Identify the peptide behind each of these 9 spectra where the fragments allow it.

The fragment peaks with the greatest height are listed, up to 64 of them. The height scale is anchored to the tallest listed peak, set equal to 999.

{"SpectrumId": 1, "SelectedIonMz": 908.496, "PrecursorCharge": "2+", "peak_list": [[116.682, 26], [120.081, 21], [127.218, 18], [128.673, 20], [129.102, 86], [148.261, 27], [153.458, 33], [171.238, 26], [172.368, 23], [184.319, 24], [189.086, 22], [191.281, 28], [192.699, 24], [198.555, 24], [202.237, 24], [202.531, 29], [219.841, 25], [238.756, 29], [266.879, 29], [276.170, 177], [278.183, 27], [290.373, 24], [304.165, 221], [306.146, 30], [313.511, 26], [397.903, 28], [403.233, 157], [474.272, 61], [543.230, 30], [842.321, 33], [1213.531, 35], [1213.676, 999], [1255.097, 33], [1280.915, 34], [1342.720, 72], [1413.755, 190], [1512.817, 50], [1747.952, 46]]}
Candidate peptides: {"(+57.02)-VFVAEPSVEDTIAILR": "very low"}
Labelled peaks: {"imm. F": 120.081, "a1": 129.102, "a2": 276.170, "b2": 304.165, "b3": 403.233, "b4": 474.272, "y11": 1213.676, "y12": 1342.720, "y13": 1413.755, "y14": 1512.817}

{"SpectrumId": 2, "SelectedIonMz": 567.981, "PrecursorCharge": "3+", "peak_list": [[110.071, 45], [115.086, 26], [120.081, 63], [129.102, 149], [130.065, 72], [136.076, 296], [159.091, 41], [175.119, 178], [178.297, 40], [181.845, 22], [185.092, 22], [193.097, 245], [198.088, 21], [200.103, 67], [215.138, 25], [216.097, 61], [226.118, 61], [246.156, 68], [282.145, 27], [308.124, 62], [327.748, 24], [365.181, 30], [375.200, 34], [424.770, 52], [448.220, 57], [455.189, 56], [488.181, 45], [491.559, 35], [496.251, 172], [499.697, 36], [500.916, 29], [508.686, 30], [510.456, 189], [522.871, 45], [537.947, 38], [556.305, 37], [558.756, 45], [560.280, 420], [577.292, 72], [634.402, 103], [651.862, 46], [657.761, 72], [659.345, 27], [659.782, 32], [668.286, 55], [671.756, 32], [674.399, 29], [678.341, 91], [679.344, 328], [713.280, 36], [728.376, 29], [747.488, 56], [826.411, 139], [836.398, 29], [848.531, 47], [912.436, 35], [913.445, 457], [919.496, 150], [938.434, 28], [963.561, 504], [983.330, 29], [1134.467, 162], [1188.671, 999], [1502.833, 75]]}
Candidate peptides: {"QAVTNPQN(+0.98)TLFAIKR": "very high"}
Labelled peaks: {"imm. F": 120.081, "y1": 175.119, "b2": 200.103, "b3-NH3": 282.145, "y7²⁺": 424.770, "int NPQN(+0.98)": 455.189, "b5-H2O": 496.251, "y5": 634.402, "y11²⁺": 651.862, "y6": 747.488, "y7": 848.531, "y8": 963.561, "y10": 1188.671, "y13": 1502.833}

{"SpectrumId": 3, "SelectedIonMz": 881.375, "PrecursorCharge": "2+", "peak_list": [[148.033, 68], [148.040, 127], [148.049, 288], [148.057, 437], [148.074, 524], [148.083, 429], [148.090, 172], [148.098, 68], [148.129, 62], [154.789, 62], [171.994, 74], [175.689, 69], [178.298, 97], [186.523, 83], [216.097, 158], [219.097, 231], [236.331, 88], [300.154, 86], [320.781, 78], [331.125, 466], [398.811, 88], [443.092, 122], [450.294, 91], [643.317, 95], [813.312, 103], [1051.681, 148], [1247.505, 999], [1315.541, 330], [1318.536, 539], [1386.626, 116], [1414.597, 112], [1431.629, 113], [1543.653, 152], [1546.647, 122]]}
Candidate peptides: {"SQDLASQAEESFVEAE with a sodium ion in place of a proton (+21.982 Da); the site is not settled": "low"}
Labelled peaks: {"b2": 216.097, "y2": 219.097, "int DLA": 300.154, "b3": 331.125, "y11": 1247.505, "b12": 1315.541, "y12": 1318.536, "b13": 1414.597, "y13": 1431.629, "b14": 1543.653, "y14": 1546.647}

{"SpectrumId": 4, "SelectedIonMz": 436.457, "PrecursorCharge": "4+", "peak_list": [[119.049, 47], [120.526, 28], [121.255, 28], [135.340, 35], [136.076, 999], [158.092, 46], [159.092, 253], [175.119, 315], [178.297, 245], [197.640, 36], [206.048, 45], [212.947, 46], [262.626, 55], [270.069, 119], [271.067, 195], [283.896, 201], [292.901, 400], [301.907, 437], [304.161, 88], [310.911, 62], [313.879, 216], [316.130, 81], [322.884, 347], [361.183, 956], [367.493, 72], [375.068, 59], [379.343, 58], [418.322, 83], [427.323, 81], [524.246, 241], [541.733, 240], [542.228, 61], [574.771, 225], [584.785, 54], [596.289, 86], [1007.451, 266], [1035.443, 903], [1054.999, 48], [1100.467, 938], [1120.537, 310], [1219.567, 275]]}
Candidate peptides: {"WELTIPQELAYGER plus a calcium ion in place of two protons (+37.947 Da), site not determined": "high"}
Labelled peaks: {"imm. Y": 136.076, "y1-NH3": 158.092, "imm. W": 159.092, "y1": 175.119, "y4²⁺": 262.626, "y2": 304.161, "b2": 316.130, "y3": 361.183, "y4": 524.246, "y9-H2O²⁺": 541.733, "y9-NH3²⁺": 542.228, "a8": 1007.451, "b8": 1035.443, "y9": 1100.467, "b10": 1219.567}

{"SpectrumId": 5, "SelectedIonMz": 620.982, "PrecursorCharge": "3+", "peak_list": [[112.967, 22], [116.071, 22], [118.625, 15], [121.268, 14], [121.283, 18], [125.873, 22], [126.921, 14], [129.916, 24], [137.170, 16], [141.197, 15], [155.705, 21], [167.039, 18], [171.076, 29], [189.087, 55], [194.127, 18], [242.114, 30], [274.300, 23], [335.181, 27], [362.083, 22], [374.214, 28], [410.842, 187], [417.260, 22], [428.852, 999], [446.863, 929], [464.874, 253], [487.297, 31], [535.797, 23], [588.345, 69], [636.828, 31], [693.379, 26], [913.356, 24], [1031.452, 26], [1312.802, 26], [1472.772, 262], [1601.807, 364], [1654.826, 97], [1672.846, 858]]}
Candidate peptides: {"STAESIVYSALETLAQR, carrying a sodium ion in place of a proton (+21.982 Da) at an undetermined site": "high"}
Labelled peaks: {"b2-H2O": 171.076, "b2": 189.087, "b3-H2O": 242.114, "y3": 374.214, "y4": 487.297, "y5": 588.345, "y11²⁺": 636.828, "y12²⁺": 693.379, "y13": 1472.772, "y14": 1601.807, "y15-H2O": 1654.826, "y15": 1672.846}

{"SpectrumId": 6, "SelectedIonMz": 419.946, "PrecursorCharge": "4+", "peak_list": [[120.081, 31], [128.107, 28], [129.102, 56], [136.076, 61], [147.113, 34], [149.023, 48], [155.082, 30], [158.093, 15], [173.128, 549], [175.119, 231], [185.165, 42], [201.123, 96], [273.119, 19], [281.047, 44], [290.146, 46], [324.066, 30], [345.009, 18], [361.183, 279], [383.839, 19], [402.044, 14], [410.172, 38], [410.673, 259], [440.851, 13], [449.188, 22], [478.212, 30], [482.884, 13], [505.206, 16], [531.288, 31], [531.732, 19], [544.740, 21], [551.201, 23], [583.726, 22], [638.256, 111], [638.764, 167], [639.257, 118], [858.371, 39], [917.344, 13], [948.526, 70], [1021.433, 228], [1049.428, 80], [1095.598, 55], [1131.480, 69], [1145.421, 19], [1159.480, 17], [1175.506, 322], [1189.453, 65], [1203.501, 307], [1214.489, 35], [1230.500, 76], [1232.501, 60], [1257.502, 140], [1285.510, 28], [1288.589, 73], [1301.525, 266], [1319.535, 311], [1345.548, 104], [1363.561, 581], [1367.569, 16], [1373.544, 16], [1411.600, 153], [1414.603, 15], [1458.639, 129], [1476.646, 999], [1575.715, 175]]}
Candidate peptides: none found

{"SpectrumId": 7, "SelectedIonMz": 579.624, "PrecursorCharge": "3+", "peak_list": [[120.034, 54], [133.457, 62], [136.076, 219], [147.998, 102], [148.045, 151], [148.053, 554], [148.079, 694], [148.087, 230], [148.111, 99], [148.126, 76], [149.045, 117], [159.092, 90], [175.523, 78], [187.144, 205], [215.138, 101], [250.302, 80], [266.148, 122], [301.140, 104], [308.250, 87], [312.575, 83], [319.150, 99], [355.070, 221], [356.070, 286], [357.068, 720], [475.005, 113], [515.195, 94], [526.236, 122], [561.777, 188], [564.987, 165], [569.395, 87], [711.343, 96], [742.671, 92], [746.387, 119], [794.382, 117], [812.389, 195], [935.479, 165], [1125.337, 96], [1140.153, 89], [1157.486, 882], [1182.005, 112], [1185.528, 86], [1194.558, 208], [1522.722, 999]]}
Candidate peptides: {"ITTVQAAIDYINGHQA plus a sodium ion in place of a proton (+21.982 Da), site not determined": "low"}
Labelled peaks: {"imm. Y": 136.076, "a2": 187.144, "b2": 215.138, "y5": 526.236, "y13²⁺": 711.343, "y15²⁺": 812.389, "b9": 935.479, "y11": 1194.558, "y14": 1522.722}

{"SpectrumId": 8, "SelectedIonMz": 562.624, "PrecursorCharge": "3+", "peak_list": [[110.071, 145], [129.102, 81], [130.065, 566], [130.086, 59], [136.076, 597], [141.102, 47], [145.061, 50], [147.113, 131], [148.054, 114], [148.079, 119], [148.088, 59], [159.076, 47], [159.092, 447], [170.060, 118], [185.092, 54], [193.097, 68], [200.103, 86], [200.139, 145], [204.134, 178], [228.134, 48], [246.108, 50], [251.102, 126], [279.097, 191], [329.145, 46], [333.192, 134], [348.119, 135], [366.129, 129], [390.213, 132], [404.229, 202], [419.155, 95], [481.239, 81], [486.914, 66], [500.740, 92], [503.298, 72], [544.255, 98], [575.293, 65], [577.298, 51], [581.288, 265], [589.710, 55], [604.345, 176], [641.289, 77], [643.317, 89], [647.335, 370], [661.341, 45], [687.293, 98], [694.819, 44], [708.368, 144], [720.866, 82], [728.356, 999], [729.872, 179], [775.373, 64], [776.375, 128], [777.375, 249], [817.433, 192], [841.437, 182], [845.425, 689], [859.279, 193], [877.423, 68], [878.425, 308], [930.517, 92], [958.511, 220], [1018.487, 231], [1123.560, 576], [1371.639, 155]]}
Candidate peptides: {"(+57.02)-GIHTLEHLFAGFMR": "very low"}
Labelled peaks: {"imm. H": 110.071, "a2": 200.139, "b2": 228.134, "y8-NH3²⁺": 481.239, "y12³⁺": 486.914, "y5": 581.288, "y11²⁺": 661.341, "b6": 708.368, "y12-H2O²⁺": 720.866, "y6": 728.356, "y12²⁺": 729.872, "a7": 817.433, "y7": 841.437, "b7": 845.425, "a8": 930.517, "b8": 958.511}

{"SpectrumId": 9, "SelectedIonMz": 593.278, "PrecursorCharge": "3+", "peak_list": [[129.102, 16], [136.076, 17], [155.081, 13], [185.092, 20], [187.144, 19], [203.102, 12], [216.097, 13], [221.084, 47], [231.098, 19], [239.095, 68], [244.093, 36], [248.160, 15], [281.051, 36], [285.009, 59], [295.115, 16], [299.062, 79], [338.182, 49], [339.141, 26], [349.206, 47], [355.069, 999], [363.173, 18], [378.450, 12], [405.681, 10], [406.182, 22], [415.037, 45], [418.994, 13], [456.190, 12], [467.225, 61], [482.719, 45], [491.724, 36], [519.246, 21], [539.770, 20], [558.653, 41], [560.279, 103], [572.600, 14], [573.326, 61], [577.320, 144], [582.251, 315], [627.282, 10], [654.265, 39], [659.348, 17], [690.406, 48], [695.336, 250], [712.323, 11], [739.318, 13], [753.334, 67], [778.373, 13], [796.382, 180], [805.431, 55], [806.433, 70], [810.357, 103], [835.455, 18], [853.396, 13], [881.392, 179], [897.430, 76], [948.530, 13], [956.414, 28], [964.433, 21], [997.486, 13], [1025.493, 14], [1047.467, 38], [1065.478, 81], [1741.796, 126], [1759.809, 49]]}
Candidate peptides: {"(+57.02)-GELHC(+57.02)VGATTLDEYR": "low", "GE(+57.02)LHC(+57.02)VGATTLDEYR": "very low"}
Labelled peaks for the leading candidate: {"imm. Y": 136.076, "a2": 216.097, "b2": 244.093, "y2": 338.182, "b7²⁺": 405.681, "y3": 467.225, "b9-H2O²⁺": 482.719, "b9²⁺": 491.724, "y4": 582.251, "b5": 654.265, "y5": 695.336, "b6": 753.334, "y6-H2O": 778.373, "y6": 796.382, "b7": 810.357, "a8": 853.396, "b8": 881.392, "y7": 897.430, "b9-H2O": 964.433, "y9": 1025.493, "b10-H2O": 1065.478}

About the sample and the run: Enzymatic digestion was performed using trypsin. MS used: Orbitrap Fusion Lumos. Note that fragments of known charge are reported as if singly charged.